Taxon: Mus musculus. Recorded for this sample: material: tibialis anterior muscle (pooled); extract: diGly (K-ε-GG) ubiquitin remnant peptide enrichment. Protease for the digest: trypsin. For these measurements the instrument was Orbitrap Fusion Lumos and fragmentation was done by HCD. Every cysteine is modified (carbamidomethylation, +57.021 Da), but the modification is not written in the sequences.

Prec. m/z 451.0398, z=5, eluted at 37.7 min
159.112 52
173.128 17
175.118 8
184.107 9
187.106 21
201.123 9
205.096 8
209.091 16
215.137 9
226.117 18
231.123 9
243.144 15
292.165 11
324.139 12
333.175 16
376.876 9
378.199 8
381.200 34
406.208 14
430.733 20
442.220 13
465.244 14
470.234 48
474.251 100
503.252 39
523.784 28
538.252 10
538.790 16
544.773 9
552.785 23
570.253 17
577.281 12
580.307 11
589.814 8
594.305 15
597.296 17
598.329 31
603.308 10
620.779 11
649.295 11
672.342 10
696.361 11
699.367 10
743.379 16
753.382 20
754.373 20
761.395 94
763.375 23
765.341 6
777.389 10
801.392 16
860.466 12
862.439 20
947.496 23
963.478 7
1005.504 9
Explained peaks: 333.175: y3 +GEK | 470.234: y4 +H | 598.329: y5 +K | 761.395: y6 +Y | 381.200: y6++ | 860.466: y7 +V | 430.733: y7++ | 947.496: y8 +S | 474.251: y8++ | 523.784: y9++ +V | 243.144: b2 +NK | 406.208: b3 +Y | 649.295: b6 +GGE | 777.389: b7 +K | 1005.504: b9 +ID | 503.252: b9++ | 552.785: b10++ +V | 603.308: b11++ +T | 696.361: b13++ +VS | 743.379: y6-H2O | 465.244: y8-H2O++ | 672.342: y12-H2O++ | 226.117: b2-NH3 | 594.305: b11-H2O++ | 159.112: int. VS-CO | 173.128: int. VT-CO | 187.106: int. VS | 201.123: int. VT | 292.165: int. KY
Ranking:
  NKYGGEKIDVTVSVYKHGEK 0.99
Modified residues: none
Monoisotopic mass: 2250.1644 Da
Error: -0.8 ppm
Bond coverage: 13 of 19
From protein: Myomesin 2 (Myom2, Q14BI5)
Position in protein: 1422-1441
Species: Mus musculus
Order taken from the database: N1-K2, G4-E6, I8-D9, G18-K20